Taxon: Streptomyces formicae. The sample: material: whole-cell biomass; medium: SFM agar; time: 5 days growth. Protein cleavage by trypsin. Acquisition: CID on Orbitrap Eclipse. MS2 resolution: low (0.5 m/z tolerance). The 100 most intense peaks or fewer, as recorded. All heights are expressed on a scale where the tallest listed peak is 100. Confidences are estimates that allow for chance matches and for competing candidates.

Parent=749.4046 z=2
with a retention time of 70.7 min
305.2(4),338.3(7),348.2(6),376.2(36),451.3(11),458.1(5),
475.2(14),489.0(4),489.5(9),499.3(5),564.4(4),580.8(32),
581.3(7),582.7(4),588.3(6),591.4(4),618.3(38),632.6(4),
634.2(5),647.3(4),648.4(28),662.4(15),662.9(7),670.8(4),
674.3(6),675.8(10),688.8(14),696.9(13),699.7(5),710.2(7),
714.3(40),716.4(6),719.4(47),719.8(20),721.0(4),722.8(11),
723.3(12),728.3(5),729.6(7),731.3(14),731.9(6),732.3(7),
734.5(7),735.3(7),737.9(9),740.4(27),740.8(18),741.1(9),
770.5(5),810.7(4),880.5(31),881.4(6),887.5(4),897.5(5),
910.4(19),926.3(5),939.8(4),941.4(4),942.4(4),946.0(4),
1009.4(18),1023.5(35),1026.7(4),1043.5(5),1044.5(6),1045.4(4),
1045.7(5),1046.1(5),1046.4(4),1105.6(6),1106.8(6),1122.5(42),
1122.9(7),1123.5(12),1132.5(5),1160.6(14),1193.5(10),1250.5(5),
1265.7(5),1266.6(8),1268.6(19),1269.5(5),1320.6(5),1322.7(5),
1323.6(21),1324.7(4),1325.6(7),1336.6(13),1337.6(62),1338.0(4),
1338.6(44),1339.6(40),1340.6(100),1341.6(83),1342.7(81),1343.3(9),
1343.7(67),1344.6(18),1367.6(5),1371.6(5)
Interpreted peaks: 338.3: y2, 475.2: y3, 588.3: y4, 880.5: y6, 1009.4: y7, 1122.5: y8, 376.2: b1, 489.5: b2, 618.3: b3, 910.4: b5, 1023.5: b6, 1160.6: b7, 580.8: b7++, 1323.6: b8, 662.4: b8++, 458.1: y3-NH3, 348.2: a1, 1132.5: a7, 740.4: parent-H2O++, 881.4: y6 M+1, 1324.7: b8 M+1
Rank 1: [+304.2071]-ALEEYLHYR
Estimated probability: 99%
Also possible: none found
Mods: a TMTpro tag on the N-terminus
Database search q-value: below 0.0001
Species: Streptomyces formicae
Observed mass: 1496.795 Da
Order not fixed by the main ion series: E4-Y5